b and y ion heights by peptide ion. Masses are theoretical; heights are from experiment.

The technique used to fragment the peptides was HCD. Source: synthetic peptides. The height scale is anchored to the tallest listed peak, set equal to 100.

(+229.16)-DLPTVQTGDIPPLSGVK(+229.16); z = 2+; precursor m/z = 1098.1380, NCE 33
345.1971	45	b1
376.2757	22	y1
458.2812	37	b2
475.3441	5	y2
532.3656	13	y3
555.3340	5	b3
619.3976	17	y4
656.3817	19	b4
732.4817	4	y5
755.4501	18	b5
770.4508	2	y13(2+)
829.5345	16	y6
883.5087	14	b6
926.5872	100	y7
984.5563	5	b7
1039.6713	17	y8
1041.5778	2	b8
1154.6982	2	y9
1156.6047	49	b9
1211.7197	8	y10
1269.6888	19	b10
1312.7673	8	y11
1366.7416	2	b11
1440.8259	5	y12
1539.8944	2	y13
1640.9420	1	y14
1737.9949	5	y15

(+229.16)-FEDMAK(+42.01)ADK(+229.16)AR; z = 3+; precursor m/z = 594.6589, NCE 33
175.1190	28	y1
246.1561	5	y2
302.2106	100	y3(2+)
359.7241	7	y4(2+)
377.2386	10	b1
395.2426	6	y5(2+)
480.2954	6	y6(2+)
497.2493	3	b6(2+)
506.2812	10	b2
515.8140	5	y7(2+)
581.3342	87	y8(2+)
603.4139	9	y3
621.3082	58	b3
638.8477	9	y9(2+)
703.3690	7	y10(2+)
718.4409	3	y4
752.3486	10	b4
768.9103	6	b9(2+)
789.4780	5	y5
804.4288	14	b10(2+)
823.3857	10	b5
959.5836	3	y6
993.4913	3	b6
1030.6206	2	y7
1064.5284	1	b7
1179.5553	9	b8

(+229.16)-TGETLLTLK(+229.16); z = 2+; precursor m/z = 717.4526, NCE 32
331.2179	45	b1
376.2757	100	y1
388.2393	14	b2
489.3598	51	y2
517.2819	71	b3
590.4075	84	y3
618.3297	54	b4
731.4137	76	b5
816.5756	29	y5
844.4977	76	b6
917.6233	43	y6
945.5454	49	b7
1046.6659	8	y7
1058.6295	22	b8
1103.6874	37	y8

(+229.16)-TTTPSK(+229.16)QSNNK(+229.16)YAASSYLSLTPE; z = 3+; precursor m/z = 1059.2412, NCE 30
148.0604	1	y1
245.1132	100	y2
331.2179	2	b1
346.1609	19	y3
432.2656	2	b2
533.3132	5	b3
601.8609	2	b7(2+)
759.4199	2	b10(2+)
1019.5804	4	b12(2+)
1055.0990	3	b13(2+)
1090.6176	5	b14(2+)
1134.1335	3	b15(2+)
1177.6495	3	b16(2+)
1259.1813	4	b17(2+)
1315.7233	6	b18(2+)
1359.2393	4	b19(2+)
1415.7814	5	b20(2+)
1466.3052	6	b21(2+)

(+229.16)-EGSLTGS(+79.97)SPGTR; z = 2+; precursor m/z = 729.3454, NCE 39
175.1190	100	y1
359.2128	46	b1
416.2343	12	b2
430.2408	54	y4
503.2663	39	b3
517.2729	20	y5
616.3503	39	b4
717.3980	26	b5
774.4195	6	b6

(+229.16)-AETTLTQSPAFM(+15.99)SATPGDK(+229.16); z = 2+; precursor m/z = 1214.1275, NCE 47
301.2073	66	b1
376.2757	100	y1
430.2499	90	b2
491.3027	7	y2
531.2976	65	b3
548.3242	11	y3
632.3453	73	b4
645.3769	85	y4
745.4293	28	b5
746.4246	25	y5
817.4617	6	y6
846.4770	16	b6
974.5356	5	b7
1061.5676	3	b8

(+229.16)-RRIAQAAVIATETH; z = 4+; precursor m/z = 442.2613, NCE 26
156.0768	13	y1
244.1110	2	y4(2+)
257.1244	11	y2
279.6295	2	y5(2+)
309.2013	3	b6(3+)
332.8803	21	b7(3+)
336.1716	2	y6(2+)
365.9031	11	b8(3+)
386.1670	5	y3
403.5978	2	b9(3+)
463.2983	5	b6(2+)
487.2147	19	y4
498.8168	49	b7(2+)
548.3511	100	b8(2+)
558.2518	31	y5
604.8931	24	b9(2+)
640.4116	5	b10(2+)
671.3359	8	y6

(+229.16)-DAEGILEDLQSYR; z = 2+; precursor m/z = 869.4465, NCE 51
175.1190	53	y1
338.1823	11	y2
345.1971	100	b1
416.2343	32	b2
425.2143	8	y3
545.2769	49	b3
553.2729	3	y4
602.2983	96	b4
666.3569	16	y5
715.3824	30	b5
781.3839	2	y6
828.4664	5	b6
957.5090	2	b7
1072.5360	4	b8

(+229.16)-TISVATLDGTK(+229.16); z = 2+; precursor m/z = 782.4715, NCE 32
331.2179	35	b1
376.2757	40	y1
444.3019	28	b2
477.3234	10	y2
531.3340	33	b3
534.3448	100	y3
630.4024	34	b4
649.3718	22	y4
701.4395	27	b5
762.4559	14	y5
802.4872	16	b6
863.5035	21	y6
915.5712	7	b7
934.5406	31	y7
1030.5981	56	b8
1033.6091	9	y8
1087.6196	8	b9
1120.6411	35	y9
1188.6674	10	b10
1233.7252	15	y10

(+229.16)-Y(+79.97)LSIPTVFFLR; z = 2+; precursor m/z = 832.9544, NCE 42
175.1190	100	y1
288.2030	20	y2
435.2714	17	y3
473.1999	87	b1
582.3398	22	y4
586.2839	46	b2
673.3160	82	b3
681.4083	10	y5
782.4559	7	y6
786.4000	90	b4
879.5087	72	y7
984.5005	11	b6
992.5928	12	y8
1079.6248	16	y9
1192.7089	18	y10